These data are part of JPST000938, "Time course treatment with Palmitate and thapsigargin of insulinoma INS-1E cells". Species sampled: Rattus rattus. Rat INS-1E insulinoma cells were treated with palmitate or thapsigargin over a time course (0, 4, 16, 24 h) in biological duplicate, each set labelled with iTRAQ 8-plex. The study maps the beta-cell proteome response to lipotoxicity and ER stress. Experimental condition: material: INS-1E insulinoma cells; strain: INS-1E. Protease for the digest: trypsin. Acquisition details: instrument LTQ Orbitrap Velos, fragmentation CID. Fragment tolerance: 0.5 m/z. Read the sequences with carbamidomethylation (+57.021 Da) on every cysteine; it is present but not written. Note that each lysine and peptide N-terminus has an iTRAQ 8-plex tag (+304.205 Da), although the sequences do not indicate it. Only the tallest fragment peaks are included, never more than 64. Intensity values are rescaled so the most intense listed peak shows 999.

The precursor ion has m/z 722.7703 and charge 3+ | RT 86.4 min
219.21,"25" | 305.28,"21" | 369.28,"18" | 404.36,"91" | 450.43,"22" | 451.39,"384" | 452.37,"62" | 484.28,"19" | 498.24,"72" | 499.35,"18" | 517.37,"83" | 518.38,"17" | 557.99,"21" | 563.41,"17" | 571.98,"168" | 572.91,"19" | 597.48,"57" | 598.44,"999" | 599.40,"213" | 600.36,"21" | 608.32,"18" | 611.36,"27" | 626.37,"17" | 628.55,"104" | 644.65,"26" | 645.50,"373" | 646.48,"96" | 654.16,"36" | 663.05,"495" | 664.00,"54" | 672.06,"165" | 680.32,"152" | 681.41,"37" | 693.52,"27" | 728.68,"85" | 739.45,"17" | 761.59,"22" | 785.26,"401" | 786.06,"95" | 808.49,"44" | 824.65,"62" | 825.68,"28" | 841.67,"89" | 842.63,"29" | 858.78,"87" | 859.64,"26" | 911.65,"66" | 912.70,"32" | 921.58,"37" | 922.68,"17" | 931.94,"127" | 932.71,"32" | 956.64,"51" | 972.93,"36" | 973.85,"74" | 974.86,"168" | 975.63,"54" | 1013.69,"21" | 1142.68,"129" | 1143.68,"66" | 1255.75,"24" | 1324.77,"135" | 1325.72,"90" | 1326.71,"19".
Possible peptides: unassigned